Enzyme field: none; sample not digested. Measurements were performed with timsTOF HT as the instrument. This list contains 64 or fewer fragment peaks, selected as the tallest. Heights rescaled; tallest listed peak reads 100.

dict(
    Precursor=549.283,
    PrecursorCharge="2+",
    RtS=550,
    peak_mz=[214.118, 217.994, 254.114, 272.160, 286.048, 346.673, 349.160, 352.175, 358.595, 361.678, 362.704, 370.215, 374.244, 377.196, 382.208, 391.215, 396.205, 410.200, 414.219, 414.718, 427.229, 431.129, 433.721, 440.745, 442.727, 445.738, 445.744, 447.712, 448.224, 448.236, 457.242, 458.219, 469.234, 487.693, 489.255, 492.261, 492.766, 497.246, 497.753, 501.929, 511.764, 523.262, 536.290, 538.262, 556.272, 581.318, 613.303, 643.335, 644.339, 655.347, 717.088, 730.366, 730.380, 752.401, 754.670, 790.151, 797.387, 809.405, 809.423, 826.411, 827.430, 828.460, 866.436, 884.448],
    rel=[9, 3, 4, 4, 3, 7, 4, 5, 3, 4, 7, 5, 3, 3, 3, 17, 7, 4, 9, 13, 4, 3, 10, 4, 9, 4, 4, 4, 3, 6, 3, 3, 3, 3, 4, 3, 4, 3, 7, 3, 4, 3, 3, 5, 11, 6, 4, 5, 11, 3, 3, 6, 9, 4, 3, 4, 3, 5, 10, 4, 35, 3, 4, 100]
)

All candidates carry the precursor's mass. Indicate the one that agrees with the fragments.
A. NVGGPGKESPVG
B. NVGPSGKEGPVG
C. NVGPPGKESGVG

Option B, NVGPSGKEGPVG. In terms of matched b and y ions, the counts are 9 for A, 12 for B and 10 for C.

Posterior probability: 99%
Fragment annotation: y3 +PVG 272.160; y5 +EG 458.219; y7 +GK 643.335; y8 +S 730.366; y9 +P 827.430; y9++ 414.219; y10 +G 884.448; y10++ 442.727; y11++ +V 492.261; b2 +NV 214.118; b9 826.411; b11++ +PV 511.764; y9-H2O 809.423; y10-H2O 866.436; y10-H2O++ 433.721; b3-NH3 254.114; internal PSGKEG 556.272; y11++ M+1 492.766